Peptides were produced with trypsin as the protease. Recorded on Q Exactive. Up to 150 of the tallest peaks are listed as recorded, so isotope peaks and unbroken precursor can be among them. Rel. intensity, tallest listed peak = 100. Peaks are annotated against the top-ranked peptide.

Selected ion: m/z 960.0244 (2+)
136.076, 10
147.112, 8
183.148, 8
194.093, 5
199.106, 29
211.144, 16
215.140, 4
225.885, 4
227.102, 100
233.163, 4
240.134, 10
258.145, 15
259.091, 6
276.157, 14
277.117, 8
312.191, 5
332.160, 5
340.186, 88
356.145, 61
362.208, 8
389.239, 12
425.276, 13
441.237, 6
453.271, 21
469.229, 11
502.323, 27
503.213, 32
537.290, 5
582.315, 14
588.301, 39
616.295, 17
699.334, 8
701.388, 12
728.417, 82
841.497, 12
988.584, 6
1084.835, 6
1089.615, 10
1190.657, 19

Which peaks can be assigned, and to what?
m/z 147.112: y1
m/z 276.157: y2
m/z 389.239: y3
m/z 502.323: y4
m/z 728.417: y6
m/z 841.497: y7
m/z 1089.615: y9
m/z 1190.657: y10
m/z 211.144: b2
m/z 340.186: b3
m/z 469.229: b4
m/z 616.295: b5
m/z 258.145: y2-H2O
m/z 183.148: a2
m/z 312.191: a3
m/z 441.237: a4
m/z 588.301: a5
m/z 199.106: int(PE-CO)
m/z 215.140: int(LT)
m/z 227.102: int(PE)
m/z 259.091: int(EE)
m/z 277.117: int(EF)
m/z 356.145: int(PEE)
m/z 362.208: int(FLT)
m/z 453.271: int(LPEL)
m/z 503.213: int(PEEF)
m/z 582.315: int(PELIE)

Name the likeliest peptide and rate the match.
LPEEFLTTFLPELIEK (0.99)

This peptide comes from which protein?
Isoprenyl transferase (uppS, A0A0B6AJM0), residues 102 to 117.

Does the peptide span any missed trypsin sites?
Count: 0.